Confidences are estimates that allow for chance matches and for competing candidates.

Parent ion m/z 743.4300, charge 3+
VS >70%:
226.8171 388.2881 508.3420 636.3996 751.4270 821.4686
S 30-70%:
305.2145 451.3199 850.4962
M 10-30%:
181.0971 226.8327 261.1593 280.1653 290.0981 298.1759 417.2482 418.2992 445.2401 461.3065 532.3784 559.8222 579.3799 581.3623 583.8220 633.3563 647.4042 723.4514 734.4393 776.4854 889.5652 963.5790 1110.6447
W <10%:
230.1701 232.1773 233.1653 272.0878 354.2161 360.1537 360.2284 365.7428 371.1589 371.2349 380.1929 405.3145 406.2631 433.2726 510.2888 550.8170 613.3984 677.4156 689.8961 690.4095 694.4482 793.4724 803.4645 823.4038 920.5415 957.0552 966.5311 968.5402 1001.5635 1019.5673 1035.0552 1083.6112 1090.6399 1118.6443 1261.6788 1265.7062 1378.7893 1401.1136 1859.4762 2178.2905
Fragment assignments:
- 451.3199: y1+
- 508.3420: y2+
- 579.3799: y3+
- 636.3996: y4+
- 751.4270: y5+
- 850.4962: y6+
- 963.5790: y7+
- 1110.6447: y8+
- 290.0981: b3+
- 821.4686: b5+
- 1019.5673: b7+
- 510.2888: b7++
- 1118.6443: b8+
- 559.8222: b8++
- 1265.7062: b9+
- 633.3563: b9++
- 1378.7893: b10+
- 689.8961: b10++
- 272.0878: b3-H2O+
- 371.1589: b4-H2O+
- 803.4645: b5-H2O+
- 1001.5635: b7-H2O+
- 550.8170: b8-H2O++
- 793.4724: a5+
- 1090.6399: a8+
- 233.1653: internal-FL-CO
- 261.1593: internal-FL
- 280.1653: internal-PTV-H2O
- 298.1759: internal-PTV
- 360.2284: internal-VFL
- 532.3784: internal-VK[TMTpro]
- 647.4042: internal-DVK[TMTpro]
- 734.4393: internal-SDVK[TMTpro]
- 305.2145: whole tag
Candidate peptides:
1. SSDVK[TMTpro]PTVFLVDGAGK[TMTpro]	99%
Modified residues: a TMTpro tag on K5 and a TMTpro tag on K16
Elemental formula: C88[13C]14H168N20[15N]4O30
Calculated monoisotopic mass: 2227.2709 Da
Error: -1.2 ppm
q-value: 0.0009
From protein: DNA-directed RNA polymerase subunit beta' (rpoC, Q6MJ10)
Taxon: Bdellovibrio bacteriovorus
Neutral mass: 2227.268 Da

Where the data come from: Proteins were cut into peptides with trypsin. The peptides were measured on Orbitrap Fusion Lumos.